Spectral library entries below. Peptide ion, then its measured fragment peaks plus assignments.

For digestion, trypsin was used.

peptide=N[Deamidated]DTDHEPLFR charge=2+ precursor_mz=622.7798
120.081	134	imm F
127.087	72	?
129.102	106	?
136.076	162	?
156.077	44	?
157.097	30	?
158.045	51	?
158.092	76	y1-NH3
164.082	110	?
175.087	79	?
175.119	427	y1
183.149	61	int. PL-CO
185.056	77	?
185.165	31	?
190.098	32	?
199.071	30	?
201.123	42	?
203.067	51	a2
211.144	58	int. PL
221.091	54	?
225.099	30	int. DH-CO
231.061	167	b2
237.123	30	?
239.114	75	int. HE-CO
241.154	34	?
249.099	44	int. HE-H2O
253.093	84	int. DH
267.109	149	int. HE
305.161	92	y2-NH3
314.098	55	b3-H2O
322.187	71	y2
332.108	31	b3
336.131	37	int. TDH-H2O
354.141	78	int. TDH
357.249	31	?
381.705	39	?
382.136	51	int. DHE
399.716	226	y6++
457.230	67	y7++
483.185	42	int. TDHE
498.749	52	y8-H2O++
507.755	88	y8++
515.299	71	y4-NH3
532.325	999	y4
556.192	69	?
556.759	38	y9-NH3++
561.333	35	?
565.267	118	y9++
579.325	192	?
584.194	119	b5
589.305	30	?
598.214	30	?
605.309	73	?
613.773	32	precursor-H2O++
614.272	96	precursor-NH3++
643.356	67	y5-H2O
661.368	336	y5
703.381	36	?
713.237	120	b6
755.422	39	?
777.390	43	?
798.426	225	y6
913.454	100	y7
1014.502	43	y8
Est. probability: 0.99

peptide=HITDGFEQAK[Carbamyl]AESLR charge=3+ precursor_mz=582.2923
120.081	877	imm F
127.087	445	?
129.066	111	?
129.102	217	?
130.050	52	?
136.076	136	?
158.092	76	y1-NH3
173.129	45	int. SL-CO
175.087	77	?
175.119	378	y1
178.134	60	?
183.149	94	?
198.124	67	?
201.124	48	int. SL
223.155	448	a2
226.118	79	?
237.123	54	?
240.097	165	int. EQ-H2O
251.150	402	b2
258.109	59	int. EQ
271.177	51	y2-NH3
272.172	90	?
274.102	44	int. TDG
288.203	63	y2
290.162	56	?
313.158	48	?
352.200	48	b3
353.197	50	?
358.211	46	y3-NH3
371.135	77	?
375.235	358	y3
400.681	78	b7++
409.233	51	y7++
442.750	54	?
455.744	47	?
456.238	46	?
467.227	108	b4
486.271	44	y4-H2O
504.278	391	y4
524.247	551	b5
558.222	88	?
575.315	999	y5
613.314	46	?
643.319	173	a6
653.305	88	b6-H2O
670.827	46	?
671.315	582	b6
703.411	214	?
706.343	71	?
729.389	330	y6-NH3
746.417	125	y6
755.419	64	?
772.363	48	?
774.447	187	?
800.414	203	?
801.373	70	?
817.461	123	?
870.442	65	?
902.507	59	?
911.459	119	?
928.456	124	?
999.455	87	b9
1016.481	94	?
1022.485	47	?
Est. probability: 0.90